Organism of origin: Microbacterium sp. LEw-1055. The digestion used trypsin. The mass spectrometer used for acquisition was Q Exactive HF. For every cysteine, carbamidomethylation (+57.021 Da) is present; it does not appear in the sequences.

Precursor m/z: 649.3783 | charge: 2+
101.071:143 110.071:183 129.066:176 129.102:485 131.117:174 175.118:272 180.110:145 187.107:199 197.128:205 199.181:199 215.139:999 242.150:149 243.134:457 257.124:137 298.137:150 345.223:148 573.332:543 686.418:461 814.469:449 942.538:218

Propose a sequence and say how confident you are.
EILQQIVEVAR
Certainty: very high, 99%

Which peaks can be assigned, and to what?
101.071 imm Q, 175.118 y1, 215.139 a2, 242.150 int(LQ), 243.134 b2, 257.124 int(QQ), 345.223 y3, 573.332 y5, 686.418 y6, 814.469 y7, 942.538 y8